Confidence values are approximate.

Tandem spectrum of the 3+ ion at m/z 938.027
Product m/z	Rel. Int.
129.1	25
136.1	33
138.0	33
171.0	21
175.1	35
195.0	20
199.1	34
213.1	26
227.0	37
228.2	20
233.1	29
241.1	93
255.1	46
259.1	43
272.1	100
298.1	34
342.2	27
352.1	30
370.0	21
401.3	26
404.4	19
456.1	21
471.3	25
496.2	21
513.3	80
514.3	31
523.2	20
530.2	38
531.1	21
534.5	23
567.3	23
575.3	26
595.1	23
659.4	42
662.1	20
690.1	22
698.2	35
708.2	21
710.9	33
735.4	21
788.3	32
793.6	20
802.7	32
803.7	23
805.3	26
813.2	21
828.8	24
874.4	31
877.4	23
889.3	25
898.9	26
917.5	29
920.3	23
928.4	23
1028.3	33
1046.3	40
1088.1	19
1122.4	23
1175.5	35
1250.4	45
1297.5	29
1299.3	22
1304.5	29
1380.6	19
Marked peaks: 171.0 is b2-18; 175.1 is y1; 255.1 is y2-17; 272.1 is y2; 530.2 is y4; 659.4 is y5; 690.1 is b12(2+); 708.2 is y11-18(2+); 788.3 is y6; 877.4 is b8; 1046.3 is y8; 1175.5 is y9; 1250.4 is b11; 1304.5 is y10
Plausible peptides: {"TSAAM(ox)HFDDEEEEEEEEEEEEPR": "99%"}
PTMs: oxidation on M5
Monoisotopic mass: 2811.0461 Da
Matched intensity: 27%
Protein match: Terminal uridylyltransferase 7 (Tut7, Q5BLK4)
Protein positions: 837-859
Protein's organism: Mus musculus
Neutral mass: 2811.059 Da

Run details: Sample origin: Mus musculus. Sample details: material: endothelial cells. Acquired on Orbitrap Fusion Lumos. Fragment tolerance: 0.5 m/z.